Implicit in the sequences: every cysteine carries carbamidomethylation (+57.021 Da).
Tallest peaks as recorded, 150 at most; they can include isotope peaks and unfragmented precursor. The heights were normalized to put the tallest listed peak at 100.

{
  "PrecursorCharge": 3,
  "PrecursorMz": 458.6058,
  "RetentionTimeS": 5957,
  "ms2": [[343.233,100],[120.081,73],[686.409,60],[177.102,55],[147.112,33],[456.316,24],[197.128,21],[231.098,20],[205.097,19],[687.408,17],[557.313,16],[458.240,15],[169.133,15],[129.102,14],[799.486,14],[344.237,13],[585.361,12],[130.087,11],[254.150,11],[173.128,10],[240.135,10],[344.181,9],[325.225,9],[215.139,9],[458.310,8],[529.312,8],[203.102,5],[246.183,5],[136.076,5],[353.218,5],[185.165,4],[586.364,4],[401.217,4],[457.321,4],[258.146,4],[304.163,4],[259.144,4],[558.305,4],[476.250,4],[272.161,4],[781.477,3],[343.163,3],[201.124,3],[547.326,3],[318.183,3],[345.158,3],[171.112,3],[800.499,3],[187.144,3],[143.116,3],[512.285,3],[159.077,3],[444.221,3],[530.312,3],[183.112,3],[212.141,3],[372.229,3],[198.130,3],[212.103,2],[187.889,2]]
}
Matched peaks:
147.112 → y1 +K
246.183 → y2 +V
343.233 → y3 +P
456.316 → y4 +I
585.361 → y5 +E
686.409 → y6 +T
799.486 → y7 +I
205.097 → b2 +GF
318.183 → b3 +L
476.250 → b5 +GT
129.102 → y1-H2O
130.087 → y1-NH3
325.225 → y3-H2O
781.477 → y7-H2O
557.313 → b6-H2O
177.102 → a2
687.408 → precursor²⁺
143.116 → internal LG-CO
159.077 → internal GT
169.133 → internal PV-CO
171.112 → internal LG
173.128 → internal TV-CO
183.112 → internal TV-H2O
187.144 → internal IT-CO
197.128 → internal PV
201.124 → internal TV
203.102 → internal TE-CO
215.139 → internal IT
231.098 → internal TE
240.135 → internal GTV-H2O
254.150 → internal LGT-H2O
258.146 → internal GTV
272.161 → internal LGT
344.181 → internal ITE
120.081 → imm. F
198.130 → internal PV 13C
344.237 → y3 13C
457.321 → y4 13C
586.364 → y5 13C
Rank 1: GFLGTVITEIPVK
Certainty: near certain
Also possible: nothing close
PTMs: none; Calculated mass: 1372.7966 Da; Mass error: -0.8 ppm; Matched intensity: 87%; Bond coverage: 10 of 12; Organism: Streptococcus mutans

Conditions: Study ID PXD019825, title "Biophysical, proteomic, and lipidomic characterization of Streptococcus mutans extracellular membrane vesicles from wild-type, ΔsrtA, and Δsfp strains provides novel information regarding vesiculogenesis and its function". Source organism: Streptococcus mutans serotype C. Recorded for this sample: material: cytoplasmic membrane; medium: Terleckyj defined medium; genotype: srtA deletion. The peptides result from digestion with trypsin. The peptides were measured on Q Exactive HF.